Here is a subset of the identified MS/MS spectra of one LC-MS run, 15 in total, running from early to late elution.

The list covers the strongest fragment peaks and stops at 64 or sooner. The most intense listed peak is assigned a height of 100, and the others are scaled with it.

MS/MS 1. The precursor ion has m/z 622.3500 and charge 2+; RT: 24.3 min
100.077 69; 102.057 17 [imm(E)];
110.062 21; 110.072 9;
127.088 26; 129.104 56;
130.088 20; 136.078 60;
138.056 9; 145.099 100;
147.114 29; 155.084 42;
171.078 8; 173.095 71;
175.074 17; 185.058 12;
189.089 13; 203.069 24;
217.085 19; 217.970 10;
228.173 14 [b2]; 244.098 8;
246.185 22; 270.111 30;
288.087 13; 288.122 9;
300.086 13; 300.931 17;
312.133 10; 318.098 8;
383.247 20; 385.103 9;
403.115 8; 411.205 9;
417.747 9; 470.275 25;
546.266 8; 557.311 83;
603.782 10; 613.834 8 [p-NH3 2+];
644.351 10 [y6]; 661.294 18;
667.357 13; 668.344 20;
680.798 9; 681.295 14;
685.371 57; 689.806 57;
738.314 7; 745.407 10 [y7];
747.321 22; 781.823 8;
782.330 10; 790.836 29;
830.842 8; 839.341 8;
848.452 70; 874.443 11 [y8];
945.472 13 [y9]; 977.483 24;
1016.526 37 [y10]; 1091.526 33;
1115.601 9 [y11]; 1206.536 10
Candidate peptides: {"KVAAETGINQGR": "90%"}

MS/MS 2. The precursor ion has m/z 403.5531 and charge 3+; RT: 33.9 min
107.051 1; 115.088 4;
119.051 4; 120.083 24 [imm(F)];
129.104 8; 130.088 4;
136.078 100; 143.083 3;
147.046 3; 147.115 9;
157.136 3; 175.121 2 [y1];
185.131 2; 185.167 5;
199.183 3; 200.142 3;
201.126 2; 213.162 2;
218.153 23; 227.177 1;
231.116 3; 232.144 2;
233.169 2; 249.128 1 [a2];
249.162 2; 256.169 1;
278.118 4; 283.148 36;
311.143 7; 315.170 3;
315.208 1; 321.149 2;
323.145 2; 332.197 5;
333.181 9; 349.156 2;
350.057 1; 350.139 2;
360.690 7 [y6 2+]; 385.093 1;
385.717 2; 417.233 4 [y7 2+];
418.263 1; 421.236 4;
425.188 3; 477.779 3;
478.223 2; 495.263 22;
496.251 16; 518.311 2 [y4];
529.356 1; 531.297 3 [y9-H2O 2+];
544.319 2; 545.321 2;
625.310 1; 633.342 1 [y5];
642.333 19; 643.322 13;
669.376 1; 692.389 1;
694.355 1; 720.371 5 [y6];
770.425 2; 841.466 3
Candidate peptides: {"EFVISDSQKR": "90%"}
Probable co-eluting peptide: AAILATNHSLAK, charge 3, m/z 403.91; its peaks: b2 143.083, y1 147.115, y2 218.153, b3 256.169, y6 669.376, y7 770.425, y8 841.466

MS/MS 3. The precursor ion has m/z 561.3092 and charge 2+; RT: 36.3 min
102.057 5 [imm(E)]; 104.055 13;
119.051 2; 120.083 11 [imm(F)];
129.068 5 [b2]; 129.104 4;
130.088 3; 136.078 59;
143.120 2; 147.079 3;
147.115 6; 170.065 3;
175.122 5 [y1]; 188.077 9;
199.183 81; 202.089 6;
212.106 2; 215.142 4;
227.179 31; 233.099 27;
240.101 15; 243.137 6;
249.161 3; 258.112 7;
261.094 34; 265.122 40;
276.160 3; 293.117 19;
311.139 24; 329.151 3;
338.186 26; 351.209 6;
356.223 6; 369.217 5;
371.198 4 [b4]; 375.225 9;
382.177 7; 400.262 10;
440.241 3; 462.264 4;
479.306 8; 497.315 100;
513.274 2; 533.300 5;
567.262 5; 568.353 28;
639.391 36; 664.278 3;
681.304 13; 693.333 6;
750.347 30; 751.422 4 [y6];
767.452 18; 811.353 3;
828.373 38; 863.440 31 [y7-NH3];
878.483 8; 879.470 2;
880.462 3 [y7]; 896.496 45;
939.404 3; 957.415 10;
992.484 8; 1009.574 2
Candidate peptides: {"AGLEATFEKR": "90%"}
Probable co-eluting peptide: LIEQAAPPGVK, charge 2, m/z 561.84; its peaks: y1 147.115, b2 227.179, b3 356.223, y4 400.262, y5 497.315, y6 568.353, y7 639.391, y8 767.452, y9 896.496

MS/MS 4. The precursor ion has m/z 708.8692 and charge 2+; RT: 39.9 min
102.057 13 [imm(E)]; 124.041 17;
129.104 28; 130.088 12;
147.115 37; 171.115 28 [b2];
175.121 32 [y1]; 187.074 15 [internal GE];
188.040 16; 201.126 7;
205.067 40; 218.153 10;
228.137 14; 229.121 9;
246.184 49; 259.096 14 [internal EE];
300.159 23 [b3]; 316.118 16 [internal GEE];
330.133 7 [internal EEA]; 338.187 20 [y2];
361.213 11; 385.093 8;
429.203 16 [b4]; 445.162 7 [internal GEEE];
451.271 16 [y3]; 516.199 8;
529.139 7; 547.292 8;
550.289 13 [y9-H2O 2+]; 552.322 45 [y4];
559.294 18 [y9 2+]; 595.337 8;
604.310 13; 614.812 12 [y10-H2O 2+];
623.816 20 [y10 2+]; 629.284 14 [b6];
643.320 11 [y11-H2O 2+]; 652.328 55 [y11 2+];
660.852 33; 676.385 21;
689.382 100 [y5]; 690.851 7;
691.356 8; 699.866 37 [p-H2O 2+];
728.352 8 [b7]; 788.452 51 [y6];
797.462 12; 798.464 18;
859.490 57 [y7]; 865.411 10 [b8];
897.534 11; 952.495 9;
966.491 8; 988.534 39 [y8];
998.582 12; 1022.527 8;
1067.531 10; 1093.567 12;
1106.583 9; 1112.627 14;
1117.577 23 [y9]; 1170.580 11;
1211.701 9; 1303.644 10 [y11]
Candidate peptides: {"LGEEEAVHTLYR": "99%"}

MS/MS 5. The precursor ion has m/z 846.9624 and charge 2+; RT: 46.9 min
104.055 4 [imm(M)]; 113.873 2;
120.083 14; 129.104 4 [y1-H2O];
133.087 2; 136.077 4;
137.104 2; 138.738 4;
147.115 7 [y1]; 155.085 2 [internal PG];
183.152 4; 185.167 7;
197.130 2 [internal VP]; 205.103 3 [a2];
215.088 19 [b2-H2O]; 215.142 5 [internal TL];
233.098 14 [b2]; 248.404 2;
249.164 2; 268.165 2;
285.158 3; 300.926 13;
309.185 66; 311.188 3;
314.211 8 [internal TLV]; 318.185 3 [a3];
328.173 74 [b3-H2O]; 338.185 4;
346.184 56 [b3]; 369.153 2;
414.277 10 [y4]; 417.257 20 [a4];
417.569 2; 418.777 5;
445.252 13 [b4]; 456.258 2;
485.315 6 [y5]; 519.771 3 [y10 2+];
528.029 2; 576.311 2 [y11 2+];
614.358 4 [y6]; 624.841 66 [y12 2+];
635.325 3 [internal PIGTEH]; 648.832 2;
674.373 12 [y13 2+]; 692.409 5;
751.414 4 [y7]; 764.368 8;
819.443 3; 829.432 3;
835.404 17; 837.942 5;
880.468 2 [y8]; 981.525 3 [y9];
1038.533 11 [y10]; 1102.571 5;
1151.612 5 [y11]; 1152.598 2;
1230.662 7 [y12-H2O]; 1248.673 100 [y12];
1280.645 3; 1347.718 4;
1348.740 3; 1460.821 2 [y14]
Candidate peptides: {"MTLVPIGTEHEAPGIK": "99%"}

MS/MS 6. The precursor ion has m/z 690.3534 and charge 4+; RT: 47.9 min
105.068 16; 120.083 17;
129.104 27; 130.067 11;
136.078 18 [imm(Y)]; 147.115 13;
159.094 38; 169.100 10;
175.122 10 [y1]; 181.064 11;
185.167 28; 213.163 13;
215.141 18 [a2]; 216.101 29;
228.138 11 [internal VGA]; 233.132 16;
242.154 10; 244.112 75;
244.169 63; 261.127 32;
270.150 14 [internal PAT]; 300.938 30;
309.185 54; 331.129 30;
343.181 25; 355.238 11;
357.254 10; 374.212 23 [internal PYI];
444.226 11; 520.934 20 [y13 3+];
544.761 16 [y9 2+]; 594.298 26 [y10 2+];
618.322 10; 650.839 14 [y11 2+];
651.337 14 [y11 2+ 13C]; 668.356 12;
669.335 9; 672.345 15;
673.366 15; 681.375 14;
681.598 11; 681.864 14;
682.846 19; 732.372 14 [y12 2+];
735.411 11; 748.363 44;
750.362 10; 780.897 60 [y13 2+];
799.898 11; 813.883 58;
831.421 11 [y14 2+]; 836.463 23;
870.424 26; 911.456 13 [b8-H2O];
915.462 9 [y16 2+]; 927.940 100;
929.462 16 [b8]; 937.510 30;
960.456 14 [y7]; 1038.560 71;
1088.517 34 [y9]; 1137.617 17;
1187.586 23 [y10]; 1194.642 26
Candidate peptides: {"ELIKNEDSPATPYIVGAYEDSYKR": "90%"}
Probable co-eluting peptide: WGVTTTQSYLPK, charge 2, m/z 690.87; its peaks: y1 147.115, b2 244.112, y2 244.169, b3 343.181, y3 357.254, b4 444.226, y6 735.411, y7 836.463, y8 937.510, y9 1038.560

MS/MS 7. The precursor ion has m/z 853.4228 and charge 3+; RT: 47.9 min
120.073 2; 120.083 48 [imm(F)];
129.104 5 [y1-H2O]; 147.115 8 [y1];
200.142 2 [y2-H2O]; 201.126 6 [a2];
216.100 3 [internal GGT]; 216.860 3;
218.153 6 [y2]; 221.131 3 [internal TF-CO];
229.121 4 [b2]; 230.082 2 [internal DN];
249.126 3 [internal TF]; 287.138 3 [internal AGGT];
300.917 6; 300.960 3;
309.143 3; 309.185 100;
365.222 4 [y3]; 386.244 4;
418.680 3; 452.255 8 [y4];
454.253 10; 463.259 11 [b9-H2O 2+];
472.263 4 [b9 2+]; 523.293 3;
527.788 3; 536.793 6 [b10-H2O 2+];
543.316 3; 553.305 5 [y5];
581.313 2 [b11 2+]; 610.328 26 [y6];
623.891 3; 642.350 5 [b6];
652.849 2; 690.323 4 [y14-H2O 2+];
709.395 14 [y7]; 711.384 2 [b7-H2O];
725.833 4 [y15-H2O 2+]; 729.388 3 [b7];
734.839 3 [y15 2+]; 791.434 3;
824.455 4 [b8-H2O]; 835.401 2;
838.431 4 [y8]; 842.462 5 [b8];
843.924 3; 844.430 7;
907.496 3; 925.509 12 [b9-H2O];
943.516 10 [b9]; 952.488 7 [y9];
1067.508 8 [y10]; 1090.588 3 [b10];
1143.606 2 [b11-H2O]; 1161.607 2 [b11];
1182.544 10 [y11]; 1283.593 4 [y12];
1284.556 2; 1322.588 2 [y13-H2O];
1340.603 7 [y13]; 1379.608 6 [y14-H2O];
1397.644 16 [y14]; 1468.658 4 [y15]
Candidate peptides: {"EVAKDVSITFAGGTDDNEVGTSFAK": "99%"}

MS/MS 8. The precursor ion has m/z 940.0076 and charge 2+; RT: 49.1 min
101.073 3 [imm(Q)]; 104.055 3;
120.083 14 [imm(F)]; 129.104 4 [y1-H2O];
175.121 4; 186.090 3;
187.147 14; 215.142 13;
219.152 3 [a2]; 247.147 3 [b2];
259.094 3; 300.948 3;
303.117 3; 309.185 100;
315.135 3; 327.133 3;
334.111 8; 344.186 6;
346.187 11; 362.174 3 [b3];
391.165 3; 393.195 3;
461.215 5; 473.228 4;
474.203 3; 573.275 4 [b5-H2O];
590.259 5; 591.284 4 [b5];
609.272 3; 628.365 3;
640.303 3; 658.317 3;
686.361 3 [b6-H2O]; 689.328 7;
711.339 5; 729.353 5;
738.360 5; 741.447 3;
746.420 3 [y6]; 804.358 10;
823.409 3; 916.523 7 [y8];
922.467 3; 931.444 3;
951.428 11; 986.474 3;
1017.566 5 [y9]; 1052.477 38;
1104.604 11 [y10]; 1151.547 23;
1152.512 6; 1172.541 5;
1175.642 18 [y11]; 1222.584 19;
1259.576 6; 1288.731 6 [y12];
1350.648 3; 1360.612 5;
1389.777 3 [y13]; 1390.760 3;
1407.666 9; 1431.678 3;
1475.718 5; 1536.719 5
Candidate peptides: {"VFDQTIASTGLTEQQLK": "99%"}

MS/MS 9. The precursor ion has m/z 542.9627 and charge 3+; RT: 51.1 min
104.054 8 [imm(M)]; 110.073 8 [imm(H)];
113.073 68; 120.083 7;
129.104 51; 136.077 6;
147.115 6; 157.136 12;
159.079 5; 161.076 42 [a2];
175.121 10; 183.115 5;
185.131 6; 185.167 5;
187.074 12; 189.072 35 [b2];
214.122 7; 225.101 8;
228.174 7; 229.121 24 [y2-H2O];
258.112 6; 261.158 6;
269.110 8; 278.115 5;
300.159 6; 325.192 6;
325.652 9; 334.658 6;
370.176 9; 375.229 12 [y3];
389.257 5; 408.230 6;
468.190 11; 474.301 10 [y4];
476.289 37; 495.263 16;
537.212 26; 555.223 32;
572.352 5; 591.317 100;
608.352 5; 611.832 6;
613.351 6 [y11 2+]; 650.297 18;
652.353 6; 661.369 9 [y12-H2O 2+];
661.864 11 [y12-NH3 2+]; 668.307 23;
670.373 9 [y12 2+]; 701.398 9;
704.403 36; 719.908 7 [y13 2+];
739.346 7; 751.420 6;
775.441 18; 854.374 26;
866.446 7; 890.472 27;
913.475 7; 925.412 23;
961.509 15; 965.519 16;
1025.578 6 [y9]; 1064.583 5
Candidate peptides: {"GMVNTVSHLVDVKEV": "90%"}
Probable co-eluting peptide: HSNESIADAIDSTLR, charge 3, m/z 543.61; its peaks: y1 175.121, b2 225.101, y3 389.257, b4 468.190, y4 476.289, b5 555.223, y5 591.317, b6 668.307, y6 704.403, b7 739.346, y7 775.441, b8 854.374, y8 890.472, b9 925.412, y9 961.509

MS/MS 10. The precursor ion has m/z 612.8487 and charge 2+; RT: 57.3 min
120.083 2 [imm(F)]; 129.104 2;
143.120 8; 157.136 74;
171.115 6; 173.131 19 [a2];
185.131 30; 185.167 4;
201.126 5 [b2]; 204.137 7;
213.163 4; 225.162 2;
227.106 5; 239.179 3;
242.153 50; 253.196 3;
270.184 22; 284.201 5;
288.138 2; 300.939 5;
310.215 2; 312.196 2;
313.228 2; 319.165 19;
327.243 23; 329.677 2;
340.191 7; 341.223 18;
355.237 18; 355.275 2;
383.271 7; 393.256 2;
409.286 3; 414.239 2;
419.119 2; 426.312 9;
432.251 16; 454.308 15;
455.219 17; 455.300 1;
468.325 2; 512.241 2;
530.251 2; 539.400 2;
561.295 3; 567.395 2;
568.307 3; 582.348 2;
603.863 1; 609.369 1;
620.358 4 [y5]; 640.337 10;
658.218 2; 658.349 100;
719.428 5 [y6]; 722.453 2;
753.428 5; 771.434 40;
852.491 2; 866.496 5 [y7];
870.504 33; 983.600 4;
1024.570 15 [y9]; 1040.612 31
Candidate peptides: {"TVGTFVFNALR": "90%"}
Probable co-eluting peptide: AIGLVIPELNGK, charge 2, m/z 612.38; its peaks: b2 185.131, y2 204.137, b3 242.153, b4 355.237, b5 454.308, b6 567.395

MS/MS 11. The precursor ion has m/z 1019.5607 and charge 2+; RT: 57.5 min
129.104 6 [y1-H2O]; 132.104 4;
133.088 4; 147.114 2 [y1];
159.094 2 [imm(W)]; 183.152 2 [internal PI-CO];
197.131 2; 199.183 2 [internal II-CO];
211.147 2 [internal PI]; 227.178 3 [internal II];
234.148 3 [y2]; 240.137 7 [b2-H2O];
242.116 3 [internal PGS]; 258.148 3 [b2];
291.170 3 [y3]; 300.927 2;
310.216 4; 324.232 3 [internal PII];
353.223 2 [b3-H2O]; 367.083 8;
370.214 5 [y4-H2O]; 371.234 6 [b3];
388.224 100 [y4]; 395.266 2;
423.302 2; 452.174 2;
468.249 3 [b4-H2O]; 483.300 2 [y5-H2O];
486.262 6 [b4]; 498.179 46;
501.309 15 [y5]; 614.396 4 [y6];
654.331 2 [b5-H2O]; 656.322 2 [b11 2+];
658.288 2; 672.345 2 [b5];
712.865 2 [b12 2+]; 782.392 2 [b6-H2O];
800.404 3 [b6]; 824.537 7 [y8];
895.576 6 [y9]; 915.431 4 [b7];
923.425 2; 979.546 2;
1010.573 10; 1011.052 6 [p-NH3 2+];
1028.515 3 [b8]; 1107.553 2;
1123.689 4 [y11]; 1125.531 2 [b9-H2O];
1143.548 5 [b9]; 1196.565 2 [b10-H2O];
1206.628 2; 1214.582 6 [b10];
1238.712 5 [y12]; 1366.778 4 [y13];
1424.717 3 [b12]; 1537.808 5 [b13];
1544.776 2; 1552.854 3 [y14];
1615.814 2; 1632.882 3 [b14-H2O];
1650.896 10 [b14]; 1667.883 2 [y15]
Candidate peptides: {"EKLDWQDLDAPIIIPGSK": "99%"}
Probable co-eluting peptide: VPIIAGTGSFNTAETIAFTK, charge 2, m/z 1019.55; its peaks: b2 197.131, b3 310.216, b4 423.302, y15 1544.776, y16 1615.814

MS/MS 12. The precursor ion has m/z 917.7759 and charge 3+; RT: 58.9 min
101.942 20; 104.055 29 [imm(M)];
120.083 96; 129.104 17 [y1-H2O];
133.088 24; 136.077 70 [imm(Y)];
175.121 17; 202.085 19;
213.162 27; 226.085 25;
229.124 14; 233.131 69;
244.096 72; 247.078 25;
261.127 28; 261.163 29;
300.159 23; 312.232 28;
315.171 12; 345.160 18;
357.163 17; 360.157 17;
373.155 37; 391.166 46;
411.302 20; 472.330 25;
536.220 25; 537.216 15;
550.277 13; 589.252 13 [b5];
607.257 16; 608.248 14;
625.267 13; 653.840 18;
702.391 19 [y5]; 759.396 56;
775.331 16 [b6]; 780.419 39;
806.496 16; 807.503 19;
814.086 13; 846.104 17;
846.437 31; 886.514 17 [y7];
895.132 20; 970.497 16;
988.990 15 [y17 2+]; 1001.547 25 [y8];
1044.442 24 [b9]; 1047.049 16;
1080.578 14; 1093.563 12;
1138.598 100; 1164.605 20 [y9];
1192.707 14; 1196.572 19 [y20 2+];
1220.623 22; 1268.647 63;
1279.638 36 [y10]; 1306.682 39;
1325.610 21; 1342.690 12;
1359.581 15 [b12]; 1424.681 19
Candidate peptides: {"MPMQTWGPDLSDIDYDALTYYKK": "90%"}
Probable co-eluting peptide: VLVVVESDNDFATLSAR, charge 2, m/z 917.99; its peaks: y1 175.121, b2 213.162, b3 312.232, b4 411.302, y12 1325.610, y13 1424.681

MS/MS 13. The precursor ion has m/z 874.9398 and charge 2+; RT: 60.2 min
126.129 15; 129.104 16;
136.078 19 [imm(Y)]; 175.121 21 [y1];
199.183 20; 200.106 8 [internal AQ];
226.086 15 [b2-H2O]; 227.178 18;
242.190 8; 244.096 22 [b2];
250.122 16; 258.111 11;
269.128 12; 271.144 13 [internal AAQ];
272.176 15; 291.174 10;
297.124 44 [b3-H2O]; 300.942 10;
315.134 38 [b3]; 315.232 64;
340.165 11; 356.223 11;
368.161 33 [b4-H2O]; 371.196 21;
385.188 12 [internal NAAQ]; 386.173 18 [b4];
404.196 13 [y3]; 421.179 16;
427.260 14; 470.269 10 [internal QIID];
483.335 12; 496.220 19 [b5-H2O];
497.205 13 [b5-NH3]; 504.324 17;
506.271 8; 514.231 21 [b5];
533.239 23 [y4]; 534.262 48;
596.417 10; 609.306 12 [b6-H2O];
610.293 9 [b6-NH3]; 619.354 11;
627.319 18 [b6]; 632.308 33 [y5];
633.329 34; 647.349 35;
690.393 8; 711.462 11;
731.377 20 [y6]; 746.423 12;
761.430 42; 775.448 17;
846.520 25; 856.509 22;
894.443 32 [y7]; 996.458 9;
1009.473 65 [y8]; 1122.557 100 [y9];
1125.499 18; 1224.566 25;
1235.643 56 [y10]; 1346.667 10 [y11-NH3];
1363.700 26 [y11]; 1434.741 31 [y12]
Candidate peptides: {"ENAAQIIDYVVENDR": "99%"}
Probable co-eluting peptide: LIEAVVETDEELMMK, charge 2, m/z 875.44; its peaks: b2 227.178, b3 356.223, b4 427.260, y9 1125.499, y10 1224.566

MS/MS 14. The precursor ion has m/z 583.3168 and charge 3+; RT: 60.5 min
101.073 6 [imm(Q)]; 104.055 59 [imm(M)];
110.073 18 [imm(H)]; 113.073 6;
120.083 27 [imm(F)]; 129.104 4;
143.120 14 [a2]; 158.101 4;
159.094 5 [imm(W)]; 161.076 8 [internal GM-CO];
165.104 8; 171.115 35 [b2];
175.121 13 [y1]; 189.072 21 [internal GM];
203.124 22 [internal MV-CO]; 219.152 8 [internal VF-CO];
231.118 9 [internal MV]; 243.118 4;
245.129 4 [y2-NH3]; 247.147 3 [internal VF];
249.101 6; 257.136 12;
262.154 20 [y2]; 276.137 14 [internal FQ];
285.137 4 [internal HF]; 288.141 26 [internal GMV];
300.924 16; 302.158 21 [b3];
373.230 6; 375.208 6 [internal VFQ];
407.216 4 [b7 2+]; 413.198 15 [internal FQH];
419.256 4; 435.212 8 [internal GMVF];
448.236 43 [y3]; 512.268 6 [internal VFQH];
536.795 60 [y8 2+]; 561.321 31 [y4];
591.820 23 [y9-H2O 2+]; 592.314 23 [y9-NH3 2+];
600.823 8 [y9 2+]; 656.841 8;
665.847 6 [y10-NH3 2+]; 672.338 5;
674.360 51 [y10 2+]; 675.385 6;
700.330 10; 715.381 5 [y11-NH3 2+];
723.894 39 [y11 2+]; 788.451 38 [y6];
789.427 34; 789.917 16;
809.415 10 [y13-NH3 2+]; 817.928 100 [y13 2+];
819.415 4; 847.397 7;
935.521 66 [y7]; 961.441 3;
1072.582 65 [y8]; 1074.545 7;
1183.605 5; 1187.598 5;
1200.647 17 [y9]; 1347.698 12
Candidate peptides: {"IGMVFQHFNLLWSR": "99%"}

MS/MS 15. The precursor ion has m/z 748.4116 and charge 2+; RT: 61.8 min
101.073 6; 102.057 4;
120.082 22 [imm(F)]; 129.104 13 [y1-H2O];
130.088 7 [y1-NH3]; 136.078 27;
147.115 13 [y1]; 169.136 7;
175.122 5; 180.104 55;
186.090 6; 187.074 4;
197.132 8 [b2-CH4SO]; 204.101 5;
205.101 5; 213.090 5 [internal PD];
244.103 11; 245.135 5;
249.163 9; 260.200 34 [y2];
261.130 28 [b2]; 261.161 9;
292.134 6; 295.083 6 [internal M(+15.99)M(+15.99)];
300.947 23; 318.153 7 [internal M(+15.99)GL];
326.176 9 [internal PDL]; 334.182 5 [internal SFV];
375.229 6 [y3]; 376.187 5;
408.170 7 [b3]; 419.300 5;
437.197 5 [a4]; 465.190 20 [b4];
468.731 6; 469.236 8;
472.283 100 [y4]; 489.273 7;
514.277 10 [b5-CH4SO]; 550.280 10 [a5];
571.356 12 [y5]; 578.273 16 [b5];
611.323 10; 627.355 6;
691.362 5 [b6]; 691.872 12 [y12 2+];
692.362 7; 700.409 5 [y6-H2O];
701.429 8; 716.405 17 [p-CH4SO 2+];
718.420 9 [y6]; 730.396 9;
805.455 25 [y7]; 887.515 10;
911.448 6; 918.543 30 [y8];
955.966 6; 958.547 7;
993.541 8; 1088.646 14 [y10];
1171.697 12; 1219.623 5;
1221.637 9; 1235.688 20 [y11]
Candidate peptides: {"IM(+15.99)M(+15.99)GLLSFVPDLK": "99%"}

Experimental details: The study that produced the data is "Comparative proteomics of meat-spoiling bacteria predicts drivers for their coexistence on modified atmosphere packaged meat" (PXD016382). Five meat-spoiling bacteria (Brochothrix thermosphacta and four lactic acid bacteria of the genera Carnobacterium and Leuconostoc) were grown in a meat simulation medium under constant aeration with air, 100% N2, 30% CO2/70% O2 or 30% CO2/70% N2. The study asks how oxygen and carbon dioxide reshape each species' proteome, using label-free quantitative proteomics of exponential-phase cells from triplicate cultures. Recorded for this sample: material: bacterial cells; medium: meat simulation medium; time: exponential growth phase. Digestion enzyme: trypsin. Acquired on Q Exactive HF-X with HCD.